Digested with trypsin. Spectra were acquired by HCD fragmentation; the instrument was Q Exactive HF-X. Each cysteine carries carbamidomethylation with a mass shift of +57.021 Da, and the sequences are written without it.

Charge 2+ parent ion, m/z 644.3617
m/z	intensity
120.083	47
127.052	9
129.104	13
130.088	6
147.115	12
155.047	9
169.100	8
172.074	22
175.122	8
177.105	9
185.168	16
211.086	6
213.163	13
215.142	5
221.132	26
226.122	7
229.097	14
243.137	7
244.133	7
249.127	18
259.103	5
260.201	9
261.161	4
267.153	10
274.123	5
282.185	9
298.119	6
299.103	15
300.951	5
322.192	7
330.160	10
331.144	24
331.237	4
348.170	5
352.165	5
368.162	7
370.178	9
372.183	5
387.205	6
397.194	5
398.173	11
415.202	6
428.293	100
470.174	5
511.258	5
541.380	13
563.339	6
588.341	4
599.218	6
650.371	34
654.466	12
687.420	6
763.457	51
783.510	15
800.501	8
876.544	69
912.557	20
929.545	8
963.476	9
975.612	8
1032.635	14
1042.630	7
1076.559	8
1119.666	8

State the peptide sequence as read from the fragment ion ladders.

The neutral mass calculated from the precursor m/z 644.3617 and charge 2+ is 1286.709 Da.

y ions: C-terminus first, starting mass water plus a proton (19.018):
y1 147.115: +128.097 = K
y2 260.201: +113.086 = L/I
y3 331.237: +71.036 = A
y4 428.293: +97.056 = P
y5 541.380: +113.087 = L/I
y6 654.466: +113.086 = L/I
y7 783.510: +129.044 = E
y8 912.557: +129.047 = E
Going from the last y ion to the whole peptide (MH+): 375.16 = a gap, not read here

b series, N-terminal end first, starting from the mass of a proton (1.007):
b2 172.074: +171.067 = possibly G + N
b3 229.097: +57.023 = G

The complement of y 912.557 lies 147.07 from b 229.097: F

What the steps support is [171.067 Da]GFEELLPALK; they leave the rest open. Read L as L or I.

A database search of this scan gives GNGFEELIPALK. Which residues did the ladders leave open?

- GN: calculated 171.064, observed 171.067
Total: 1286.687 Da calculated, 1286.709 Da from the precursor.

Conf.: 99%
Identified fragments: 428.293 [y4]; 120.083 [immonium F]; 172.074 [b2]; 912.557 [y8]; 783.510 [y7]; 229.097 [b3]; 541.380 [y5]; 129.104 [y1-H2O]; 147.115 [y1]; 654.466 [y6]; 282.185 [internal-IPA]; 260.201 [y2]; 155.047 [b2-NH3]; 130.088 [y1-NH3]; 211.086 [b3-H2O]; 372.183 [internal-EEL]; 331.237 [y3]